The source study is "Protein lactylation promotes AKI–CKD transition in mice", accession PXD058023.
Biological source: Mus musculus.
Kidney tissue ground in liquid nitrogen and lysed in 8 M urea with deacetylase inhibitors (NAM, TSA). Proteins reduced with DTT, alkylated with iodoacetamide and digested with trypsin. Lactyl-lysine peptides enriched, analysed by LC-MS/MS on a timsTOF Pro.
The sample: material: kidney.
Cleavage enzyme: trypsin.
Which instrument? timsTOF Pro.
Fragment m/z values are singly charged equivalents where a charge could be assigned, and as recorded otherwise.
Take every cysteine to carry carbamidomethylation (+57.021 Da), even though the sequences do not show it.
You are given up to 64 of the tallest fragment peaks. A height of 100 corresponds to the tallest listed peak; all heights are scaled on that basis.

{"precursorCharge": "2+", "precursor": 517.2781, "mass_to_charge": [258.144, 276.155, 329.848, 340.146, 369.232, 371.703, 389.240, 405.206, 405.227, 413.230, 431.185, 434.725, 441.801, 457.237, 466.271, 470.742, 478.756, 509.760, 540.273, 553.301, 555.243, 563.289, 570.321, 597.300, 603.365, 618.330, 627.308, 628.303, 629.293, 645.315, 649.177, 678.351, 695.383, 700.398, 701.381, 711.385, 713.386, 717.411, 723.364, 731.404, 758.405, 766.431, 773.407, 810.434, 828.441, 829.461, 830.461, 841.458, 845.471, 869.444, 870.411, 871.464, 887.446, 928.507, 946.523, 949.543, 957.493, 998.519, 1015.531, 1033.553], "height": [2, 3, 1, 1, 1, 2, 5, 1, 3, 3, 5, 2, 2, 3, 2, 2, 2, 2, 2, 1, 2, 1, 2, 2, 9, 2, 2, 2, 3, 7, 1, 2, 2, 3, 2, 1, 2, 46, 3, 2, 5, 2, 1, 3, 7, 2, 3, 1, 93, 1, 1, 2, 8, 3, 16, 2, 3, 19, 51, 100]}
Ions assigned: 276.16 [y2], 389.24 [y3], 603.37 [y4], 717.41 [y5], 845.47 [y6], 946.52 [y7], 431.19 [b4], 645.32 [b5], 758.41 [b6], 887.45 [b7], 258.14 [y2-H2O], 700.40 [y5-NH3], 828.44 [y6-NH3], 928.51 [y7-H2O], 627.31 [b5-H2O], 628.30 [b5-NH3], 869.44 [b7-H2O], 870.41 [b7-NH3], 1033.55 [precursor], 457.24 [internal QNK(+86.04)], 570.32 [internal QNK(+86.04)L]
Putative peptide: STQNK(+86.04)LEK [very likely, 90%]
Modified residues: hydroxyisobutyrylation on K5
Chemical formula: C43H76N12O17
Calculated mass: 1032.5451 Da
Mass error: -3.4 ppm
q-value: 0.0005
Protein: Nucleoprotein TPR (Tpr, F6ZDS4)
Residues: 94-101
Protein's organism: Mus musculus
Observed mass: 1032.542 Da
Residues the ladder does not order: none